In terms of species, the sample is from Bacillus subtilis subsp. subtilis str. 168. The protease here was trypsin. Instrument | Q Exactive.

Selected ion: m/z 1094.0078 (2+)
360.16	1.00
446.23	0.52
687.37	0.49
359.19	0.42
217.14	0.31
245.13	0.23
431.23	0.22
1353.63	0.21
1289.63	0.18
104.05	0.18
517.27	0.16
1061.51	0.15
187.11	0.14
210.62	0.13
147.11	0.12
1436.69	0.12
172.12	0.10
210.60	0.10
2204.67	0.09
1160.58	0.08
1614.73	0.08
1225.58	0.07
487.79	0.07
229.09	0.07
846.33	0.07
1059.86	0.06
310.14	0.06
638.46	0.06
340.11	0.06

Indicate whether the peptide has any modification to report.
Yes: oxidation on M10.

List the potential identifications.
MLDVNNFEYM[Oxidation]NIGLASPDK
Reliability: 0.99

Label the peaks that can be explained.
360.16: b3
446.23: y4
687.37: y7
359.19: y3
217.14: a2
245.13: b2
1353.63: y12
1289.63: y12-CH4SO
104.05: immonium M
517.27: y5
1061.51: y10
147.11: y1
1614.73: y14
229.09: int(NN)

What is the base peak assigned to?
m/z 360.16 is b3: the first 3 residues (MLD), charge 1+.

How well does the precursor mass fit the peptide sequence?
From the calculated m/z, 1094.0085, an error of -0.6 ppm follows.